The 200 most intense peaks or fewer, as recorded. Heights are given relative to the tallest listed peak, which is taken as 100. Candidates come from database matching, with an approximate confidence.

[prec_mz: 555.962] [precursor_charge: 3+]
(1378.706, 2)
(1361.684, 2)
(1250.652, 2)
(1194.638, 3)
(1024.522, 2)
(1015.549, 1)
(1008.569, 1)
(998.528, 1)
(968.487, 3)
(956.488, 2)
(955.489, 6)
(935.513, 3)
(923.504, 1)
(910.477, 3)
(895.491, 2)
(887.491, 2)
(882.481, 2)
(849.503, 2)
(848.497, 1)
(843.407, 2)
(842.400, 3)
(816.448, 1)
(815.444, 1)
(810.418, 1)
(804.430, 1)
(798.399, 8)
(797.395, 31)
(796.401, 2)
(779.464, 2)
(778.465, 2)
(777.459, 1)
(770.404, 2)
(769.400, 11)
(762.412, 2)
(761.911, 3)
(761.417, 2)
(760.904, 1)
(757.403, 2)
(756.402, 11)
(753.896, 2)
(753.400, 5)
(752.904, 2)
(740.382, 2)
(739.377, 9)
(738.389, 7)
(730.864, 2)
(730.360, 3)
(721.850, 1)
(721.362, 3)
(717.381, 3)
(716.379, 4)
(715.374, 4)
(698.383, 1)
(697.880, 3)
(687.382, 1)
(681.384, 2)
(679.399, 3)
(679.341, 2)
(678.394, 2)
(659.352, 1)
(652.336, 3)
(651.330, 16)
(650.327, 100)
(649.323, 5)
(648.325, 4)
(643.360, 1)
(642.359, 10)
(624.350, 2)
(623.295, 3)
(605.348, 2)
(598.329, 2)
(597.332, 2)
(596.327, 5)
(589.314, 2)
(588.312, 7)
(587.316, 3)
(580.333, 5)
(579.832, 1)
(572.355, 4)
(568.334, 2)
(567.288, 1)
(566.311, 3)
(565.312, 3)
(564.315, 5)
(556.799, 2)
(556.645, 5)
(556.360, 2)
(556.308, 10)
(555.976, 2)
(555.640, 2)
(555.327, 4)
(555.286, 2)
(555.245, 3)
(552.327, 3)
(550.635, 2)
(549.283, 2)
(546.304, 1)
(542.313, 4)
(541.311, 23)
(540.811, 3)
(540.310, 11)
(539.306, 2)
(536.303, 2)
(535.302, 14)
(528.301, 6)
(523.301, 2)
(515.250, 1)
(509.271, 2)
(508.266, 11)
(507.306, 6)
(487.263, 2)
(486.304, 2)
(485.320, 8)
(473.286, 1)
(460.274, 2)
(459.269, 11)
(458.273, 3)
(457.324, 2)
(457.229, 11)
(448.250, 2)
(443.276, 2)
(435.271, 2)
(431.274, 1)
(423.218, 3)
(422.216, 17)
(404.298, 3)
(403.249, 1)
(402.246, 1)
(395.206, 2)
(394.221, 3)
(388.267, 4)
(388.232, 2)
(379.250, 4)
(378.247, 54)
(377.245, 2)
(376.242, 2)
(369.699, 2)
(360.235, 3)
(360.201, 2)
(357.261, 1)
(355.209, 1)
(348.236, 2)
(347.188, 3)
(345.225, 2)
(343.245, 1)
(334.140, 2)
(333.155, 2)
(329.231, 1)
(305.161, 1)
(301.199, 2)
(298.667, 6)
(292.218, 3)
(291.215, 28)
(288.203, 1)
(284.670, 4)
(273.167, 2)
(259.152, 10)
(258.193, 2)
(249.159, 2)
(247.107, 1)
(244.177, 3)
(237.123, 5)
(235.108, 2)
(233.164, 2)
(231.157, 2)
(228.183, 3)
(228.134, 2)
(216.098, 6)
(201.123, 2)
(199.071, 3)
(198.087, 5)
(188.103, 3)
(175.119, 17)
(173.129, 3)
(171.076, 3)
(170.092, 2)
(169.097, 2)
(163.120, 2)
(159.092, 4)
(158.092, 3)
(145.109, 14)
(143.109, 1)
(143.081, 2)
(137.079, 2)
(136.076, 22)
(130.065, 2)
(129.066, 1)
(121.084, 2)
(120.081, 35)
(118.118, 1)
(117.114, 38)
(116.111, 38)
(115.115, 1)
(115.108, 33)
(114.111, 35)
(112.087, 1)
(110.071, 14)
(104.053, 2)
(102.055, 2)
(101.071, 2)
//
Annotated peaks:
b4+: 650.33
y2+: 378.25
reporter ion: 117.11
reporter ion: 116.11
reporter ion: 114.11
immonium F: 120.08
reporter ion: 115.11
b5+: 797.40
y1+: 291.22
y3+: 541.31
immonium Y: 136.08
b2+: 422.22
b4+ isotope: 651.33
b3+: 535.30
whole tag: 145.11
y5+: 756.40
a5+: 769.40
b1+: 259.15
y4+: 642.36
y5-NH3+: 739.38
b5+ isotope: 798.40
y5-H2O+: 738.39
a3+: 507.31
internal NT: 216.10
internal NT-H2O: 198.09
y3+ isotope: 542.31
y2+ isotope: 379.25
internal NT-CO: 188.10
b6+: 910.48
a2+: 394.22
b4+ 2nd isotope: 652.34
b2+ isotope: 423.22
y2-H2O+: 360.24
y1+ isotope: 292.22
a5+ isotope: 770.40
immonium F isotope: 121.08
y4-H2O+: 624.35
internal IN: 228.13
b3+ isotope: 536.30
y5-NH3+ isotope: 740.38
y3-H2O+: 523.30
a6+: 882.48
y5-H2O++: 369.70
b7+: 1024.52
a1+: 231.16
immonium Y isotope: 137.08
y5+ isotope: 757.40
y4+ isotope: 643.36
reporter ion: 115.12
reporter ion isotope: 118.12
Interpretation: (itraq4)-NYLDFINTYSK(itraq4) [99%]
Modifications: an iTRAQ 4-plex tag on the N-terminus and an iTRAQ 4-plex tag on K11 | Chemical formula: C72[13C]6H116N16[15N]2O22 | Calculated monoisotopic mass: 1664.8654 Da | Bond coverage: 10 of 10 | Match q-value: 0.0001 | Measured neutral mass: 1664.864 Da | Order not shown by the fragments: none

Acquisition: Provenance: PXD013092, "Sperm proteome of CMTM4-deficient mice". Sample organism: Mus musculus. Cleaved with trypsin. For these measurements the instrument was Q Exactive.